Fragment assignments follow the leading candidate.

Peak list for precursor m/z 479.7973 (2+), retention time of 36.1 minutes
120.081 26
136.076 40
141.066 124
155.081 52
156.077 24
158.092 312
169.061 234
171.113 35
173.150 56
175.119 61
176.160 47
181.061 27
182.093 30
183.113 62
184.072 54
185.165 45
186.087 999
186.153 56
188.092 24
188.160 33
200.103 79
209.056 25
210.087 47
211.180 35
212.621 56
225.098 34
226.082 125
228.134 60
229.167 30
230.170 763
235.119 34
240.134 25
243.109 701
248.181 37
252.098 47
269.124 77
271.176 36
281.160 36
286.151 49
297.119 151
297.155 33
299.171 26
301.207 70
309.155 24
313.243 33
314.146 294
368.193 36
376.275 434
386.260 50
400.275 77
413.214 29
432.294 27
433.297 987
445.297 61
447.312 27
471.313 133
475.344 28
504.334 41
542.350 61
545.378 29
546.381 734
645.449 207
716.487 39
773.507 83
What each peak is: 376.275 -> y1 +K[TMT6plex], 433.297 -> y2 +G, 546.381 -> y3 +I, 645.449 -> y4 +V, 716.487 -> y5 +A, 773.507 -> y6 +G, 186.087 -> b2 +NA, 243.109 -> b3 +G, 314.146 -> b4 +A, 413.214 -> b5 +V, 169.061 -> b2-NH3, 225.098 -> b3-H2O, 226.082 -> b3-NH3, 297.119 -> b4-NH3, 158.092 -> a2, 286.151 -> a4, 171.113 -> int(AV), 200.103 -> int(AGA), 228.134 -> int(GAV), 299.171 -> int(AGAV), 230.170 -> tag ion
Candidates:
#1 NAGAVIGK[TMT6plex], 99%
Precursor mass error: -1.0 ppm; Intensity explained: 76%; Protein match: Heterogeneous nuclear ribonucleoprotein K (Hnrnpk, P61979); Organism: Mus musculus; Neutral mass: 957.580 Da; Residues the ladder does not order: N1-A2

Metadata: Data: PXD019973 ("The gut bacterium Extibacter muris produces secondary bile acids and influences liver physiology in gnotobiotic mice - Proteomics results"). The sample under study is from Mus musculus. Recorded for this sample: material: liver. Proteins were cut into peptides with trypsin. Data were collected on Q Exactive HF.